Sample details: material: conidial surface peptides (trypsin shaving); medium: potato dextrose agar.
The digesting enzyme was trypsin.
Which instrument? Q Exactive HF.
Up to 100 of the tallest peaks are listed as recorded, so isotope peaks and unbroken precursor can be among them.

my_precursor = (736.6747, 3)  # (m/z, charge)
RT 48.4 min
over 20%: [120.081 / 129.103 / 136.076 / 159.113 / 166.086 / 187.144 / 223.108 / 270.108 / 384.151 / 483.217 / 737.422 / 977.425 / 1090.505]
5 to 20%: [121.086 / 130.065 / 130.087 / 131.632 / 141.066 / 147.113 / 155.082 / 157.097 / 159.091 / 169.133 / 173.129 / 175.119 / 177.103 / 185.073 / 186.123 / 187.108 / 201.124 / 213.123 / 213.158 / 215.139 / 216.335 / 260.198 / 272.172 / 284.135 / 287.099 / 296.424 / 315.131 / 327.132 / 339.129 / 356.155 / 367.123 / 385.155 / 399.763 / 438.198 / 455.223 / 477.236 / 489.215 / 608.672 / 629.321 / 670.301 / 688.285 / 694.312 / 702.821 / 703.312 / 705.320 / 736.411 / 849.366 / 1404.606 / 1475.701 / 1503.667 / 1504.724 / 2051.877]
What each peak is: 166.086 = y1, 223.108 = y2, 705.320 = y7, 187.108 = b2, 849.366 = b7, 977.425 = b8, 489.215 = b8(2+), 1090.505 = b9, 702.821 = b12(2+), 688.285 = y7-NH3, 694.312 = b12-NH3(2+), 159.113 = a2, 270.108 = int(PGD), 287.099 = int(GDN), 315.131 = int(QEG), 384.151 = int(PGDN), 483.217 = int(PGDNV), 120.081 = immonium F, 121.086 = immonium F+i, 385.155 = int(PGDN)+i
Rank 1: SVEMHHQQLQEGVPGDNVGF (prob. 0.90)
Formula: C94H142N28O32S
Matched intensity: 47%
Bonds covered: 8 of 19
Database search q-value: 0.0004
Precursor neutral mass: 2207.002 Da
Stretches of unproven order: S1-V2, E3-Q7, Q10-G12, P14-V18